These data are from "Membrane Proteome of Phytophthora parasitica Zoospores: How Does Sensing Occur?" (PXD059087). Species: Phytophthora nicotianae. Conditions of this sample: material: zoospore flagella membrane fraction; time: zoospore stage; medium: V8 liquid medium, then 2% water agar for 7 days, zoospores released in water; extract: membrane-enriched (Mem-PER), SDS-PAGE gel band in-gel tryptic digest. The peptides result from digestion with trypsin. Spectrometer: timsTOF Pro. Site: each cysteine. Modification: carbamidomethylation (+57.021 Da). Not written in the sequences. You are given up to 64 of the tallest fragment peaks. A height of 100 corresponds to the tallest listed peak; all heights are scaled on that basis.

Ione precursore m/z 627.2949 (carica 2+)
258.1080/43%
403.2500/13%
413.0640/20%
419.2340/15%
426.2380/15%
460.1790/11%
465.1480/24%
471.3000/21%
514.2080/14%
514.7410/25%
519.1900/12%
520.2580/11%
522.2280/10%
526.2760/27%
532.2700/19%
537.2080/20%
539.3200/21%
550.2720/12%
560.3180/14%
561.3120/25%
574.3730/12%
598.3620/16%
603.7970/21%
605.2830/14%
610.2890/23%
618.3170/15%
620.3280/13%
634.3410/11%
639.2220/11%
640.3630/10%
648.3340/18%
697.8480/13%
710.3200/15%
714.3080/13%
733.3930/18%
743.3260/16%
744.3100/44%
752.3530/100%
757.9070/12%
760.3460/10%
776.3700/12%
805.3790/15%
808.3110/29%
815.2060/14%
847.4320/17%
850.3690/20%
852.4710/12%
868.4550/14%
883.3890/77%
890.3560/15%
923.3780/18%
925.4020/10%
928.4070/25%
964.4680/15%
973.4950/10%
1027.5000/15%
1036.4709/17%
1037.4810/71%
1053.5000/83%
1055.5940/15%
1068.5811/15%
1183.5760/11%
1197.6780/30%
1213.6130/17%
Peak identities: 605.2830 (y5), 752.3530 (y6), 883.3890 (y7), 1053.5000 (y9), 258.1080 (b3), 1036.4709 (y9-NH3), 760.3460 (b7-H2O)
Candidate: AEGLMFEDDVK (99%)
Modifications: none | Molecular formula: C54H84N12O20S | Calculated monoisotopic mass: 1252.5646 Da | Intensity explained: 25% | Cleavages seen: 5 of 10 | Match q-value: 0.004 | Measured neutral mass: 1252.575 Da | Order taken from the database: A1-E2, E7-K11